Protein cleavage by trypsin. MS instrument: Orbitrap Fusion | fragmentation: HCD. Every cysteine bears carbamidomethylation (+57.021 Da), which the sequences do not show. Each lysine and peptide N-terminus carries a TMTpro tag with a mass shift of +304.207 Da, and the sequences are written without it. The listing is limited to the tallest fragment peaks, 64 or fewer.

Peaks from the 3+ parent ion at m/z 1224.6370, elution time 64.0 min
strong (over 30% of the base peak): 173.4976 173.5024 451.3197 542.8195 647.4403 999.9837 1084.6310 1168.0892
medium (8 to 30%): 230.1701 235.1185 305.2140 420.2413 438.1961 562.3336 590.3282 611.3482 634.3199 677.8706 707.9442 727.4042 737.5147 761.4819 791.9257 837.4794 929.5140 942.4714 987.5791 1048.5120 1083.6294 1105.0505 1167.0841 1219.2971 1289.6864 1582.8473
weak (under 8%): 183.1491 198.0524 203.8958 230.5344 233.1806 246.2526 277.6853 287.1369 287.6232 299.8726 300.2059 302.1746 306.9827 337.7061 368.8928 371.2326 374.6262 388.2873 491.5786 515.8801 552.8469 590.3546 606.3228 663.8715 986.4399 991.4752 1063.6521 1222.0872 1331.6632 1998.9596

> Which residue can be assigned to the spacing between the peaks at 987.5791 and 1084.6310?
The step is 97.0519; proline (P) has residue mass 97.0528 and matches it.

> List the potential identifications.
KTEEEEVEGEDDPILEHPPENPVK
Est. probability: 99%

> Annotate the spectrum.
* 235.1185 = int(HP)
* 305.2140 = whole tag
* 438.1961 = int(PPEN)
* 451.3197 = y1
* 542.8195 = y7++
* 590.3282 = int(PILEH)
* 611.3482 = y8++
* 634.3199 = int(PPENPV)
* 647.4403 = y3
* 677.8706 = b6++
* 727.4042 = b7++
* 737.5147 = b1
* 761.4819 = y4
* 791.9257 = b8++
* 837.4794 = y12++
* 942.4714 = b11++
* 987.5791 = y6
* 991.4752 = b12-NH3++
* 999.9837 = b12++
* 1048.5120 = b13++
* 1084.6310 = y7
* 1105.0505 = b14++
* 1582.8473 = b8
* 1998.9596 = b12

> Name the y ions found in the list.
y1, y3, y4, y6, y7, y8 and y12.

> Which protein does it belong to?
Protein IMPACT (Impact, Q5GFD9), residues 129 to 152.

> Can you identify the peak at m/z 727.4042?
At m/z 727.4042 the ion is b7++, which denotes the first 7 residues (KTEEEEV), charge 2+.

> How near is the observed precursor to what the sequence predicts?
The error is -3.9 ppm relative to the theoretical m/z of 1224.6418.